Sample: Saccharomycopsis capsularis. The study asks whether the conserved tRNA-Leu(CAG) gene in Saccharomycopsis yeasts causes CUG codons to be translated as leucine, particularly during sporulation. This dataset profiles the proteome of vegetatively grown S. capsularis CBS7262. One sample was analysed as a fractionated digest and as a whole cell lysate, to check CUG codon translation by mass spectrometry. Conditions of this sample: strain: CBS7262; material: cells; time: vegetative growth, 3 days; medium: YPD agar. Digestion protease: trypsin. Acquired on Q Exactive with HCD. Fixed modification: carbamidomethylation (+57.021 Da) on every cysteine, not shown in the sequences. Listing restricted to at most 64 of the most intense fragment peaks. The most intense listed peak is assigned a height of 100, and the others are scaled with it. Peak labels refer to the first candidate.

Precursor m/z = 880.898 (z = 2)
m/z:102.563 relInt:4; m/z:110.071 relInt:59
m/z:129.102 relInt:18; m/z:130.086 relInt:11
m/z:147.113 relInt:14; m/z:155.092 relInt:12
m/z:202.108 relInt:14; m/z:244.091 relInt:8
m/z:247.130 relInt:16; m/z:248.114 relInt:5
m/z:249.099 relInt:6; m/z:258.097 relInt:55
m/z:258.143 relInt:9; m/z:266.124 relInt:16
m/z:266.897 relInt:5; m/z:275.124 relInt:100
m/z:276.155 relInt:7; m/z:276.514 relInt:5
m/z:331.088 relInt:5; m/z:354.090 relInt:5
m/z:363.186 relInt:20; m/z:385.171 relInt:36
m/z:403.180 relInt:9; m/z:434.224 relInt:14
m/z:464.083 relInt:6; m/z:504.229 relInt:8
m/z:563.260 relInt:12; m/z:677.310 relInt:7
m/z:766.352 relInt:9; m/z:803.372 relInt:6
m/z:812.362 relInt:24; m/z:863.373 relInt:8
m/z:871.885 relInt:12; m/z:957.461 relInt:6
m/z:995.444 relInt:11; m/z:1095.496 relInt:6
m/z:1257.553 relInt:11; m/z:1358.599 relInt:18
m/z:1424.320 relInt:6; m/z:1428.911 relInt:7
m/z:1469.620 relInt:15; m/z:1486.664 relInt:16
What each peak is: none made
Call: no confident match